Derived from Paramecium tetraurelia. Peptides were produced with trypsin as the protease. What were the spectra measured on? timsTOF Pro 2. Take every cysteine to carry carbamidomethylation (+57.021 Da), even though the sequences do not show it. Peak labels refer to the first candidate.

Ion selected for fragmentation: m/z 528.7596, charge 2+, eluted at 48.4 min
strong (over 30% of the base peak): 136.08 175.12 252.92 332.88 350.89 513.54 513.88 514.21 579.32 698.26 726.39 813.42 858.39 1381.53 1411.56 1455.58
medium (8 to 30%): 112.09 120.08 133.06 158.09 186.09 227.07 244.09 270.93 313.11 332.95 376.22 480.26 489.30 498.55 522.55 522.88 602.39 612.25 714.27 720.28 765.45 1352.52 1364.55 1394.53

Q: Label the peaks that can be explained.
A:
175.12: y1 +R
480.26: y4 +FAS
579.32: y5 +V
726.39: y6 +F
813.42: y7 +S
244.09: b2 +DQ
158.09: y1-NH3
227.07: b2-NH3
313.11: b3-H2O
112.09: imm. R-NH3
120.08: imm. F

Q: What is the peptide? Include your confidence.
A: DQSFVFASR
P(correct): 0.99
Likely co-fragmented peptide: EYYLLTAGK (2+, m/z 529.28): y4 376.22, y5 489.30, y6 602.39, y7 765.45